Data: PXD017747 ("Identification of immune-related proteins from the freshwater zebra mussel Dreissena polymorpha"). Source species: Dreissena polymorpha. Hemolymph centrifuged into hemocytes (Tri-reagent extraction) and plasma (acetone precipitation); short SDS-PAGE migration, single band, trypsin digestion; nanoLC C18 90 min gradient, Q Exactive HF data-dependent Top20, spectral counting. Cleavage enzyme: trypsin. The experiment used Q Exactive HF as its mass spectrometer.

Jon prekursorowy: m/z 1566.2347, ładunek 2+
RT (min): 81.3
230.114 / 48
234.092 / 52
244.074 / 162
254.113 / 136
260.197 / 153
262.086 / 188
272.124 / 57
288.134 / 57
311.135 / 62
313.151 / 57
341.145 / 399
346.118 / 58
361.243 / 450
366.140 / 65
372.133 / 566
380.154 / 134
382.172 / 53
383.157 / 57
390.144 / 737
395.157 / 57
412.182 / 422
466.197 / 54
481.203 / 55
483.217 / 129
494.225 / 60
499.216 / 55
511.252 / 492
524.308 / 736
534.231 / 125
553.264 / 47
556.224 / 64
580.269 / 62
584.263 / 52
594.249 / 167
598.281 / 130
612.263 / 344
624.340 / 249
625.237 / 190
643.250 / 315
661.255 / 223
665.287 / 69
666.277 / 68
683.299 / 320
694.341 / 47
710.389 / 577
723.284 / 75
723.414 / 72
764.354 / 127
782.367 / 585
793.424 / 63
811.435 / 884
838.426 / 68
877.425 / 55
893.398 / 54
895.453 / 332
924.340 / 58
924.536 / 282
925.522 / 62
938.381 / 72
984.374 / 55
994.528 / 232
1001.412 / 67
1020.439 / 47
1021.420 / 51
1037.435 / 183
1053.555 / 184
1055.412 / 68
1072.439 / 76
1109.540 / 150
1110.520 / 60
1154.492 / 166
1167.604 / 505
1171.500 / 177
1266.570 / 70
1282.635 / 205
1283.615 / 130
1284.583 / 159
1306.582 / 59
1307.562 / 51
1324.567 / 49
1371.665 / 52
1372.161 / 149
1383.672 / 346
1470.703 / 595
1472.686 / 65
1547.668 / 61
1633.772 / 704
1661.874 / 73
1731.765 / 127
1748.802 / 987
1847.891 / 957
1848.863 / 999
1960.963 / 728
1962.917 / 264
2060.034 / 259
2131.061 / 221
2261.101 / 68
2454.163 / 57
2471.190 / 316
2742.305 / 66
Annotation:
260.20: y(2)
361.24: y(3)
524.31: y(4)
710.39: y(5)
811.44: y(6)
924.54: y(7)
1053.56: y(8)
1167.60: y(9)
1282.64: y(10)
1470.70: y(12)
1633.77: y(13)
1847.89: y(15)
1960.96: y(16)
2060.03: y(17)
2131.06: y(18)
2471.19: y(21)
2742.31: y(24)
1371.67: y(24)^2+
262.09: b(2)
390.14: b(3)
661.26: b(6)
1001.41: b(9)
1072.44: b(10)
1171.50: b(11)
1284.58: b(12)
1383.67: b(13)
1748.80: b(16)
793.42: y(6)-H2O
2454.16: y(21)-NH3
244.07: b(2)-H2O
372.13: b(3)-H2O
556.22: b(5)-H2O
643.25: b(6)-H2O
984.37: b(9)-NH3
1055.41: b(10)-NH3
1154.49: b(11)-NH3
1266.57: b(12)-H2O
1731.77: b(16)-NH3
234.09: a(2)
230.11: int(TQ)
254.11: int(PSS-H2O)
272.12: int(PSS)
288.13: int(TW)
313.15: int(QPS)
341.15: int(PNE)
412.18: int(PNEA)
483.22: int(PSSPN)
511.25: int(PNEAV)
612.26: int(PSSPNE)
624.34: int(PNEAVI)
1372.16: y(24)^2+ iso1
Candidate sequences: {"C[Carbamidomethyl]TQPSSPNEAVIVDYSTDNEITWYTLK": "almost certain, 99%"}
PTMs: carbamidomethylation on C1
Formula: C137H207N33O49S
Monoisotopic mass: 3130.4441 Da
Bonds covered: 20 of 26
From protein: Reelin (DPMN_131701, A0A9D4FR46)
Residues: 318-344
Organism: Dreissena polymorpha
Neutral mass: 3130.455 Da
Order not fixed by the main ion series: C1-T2, P4-S6, P7-E9, L26-K27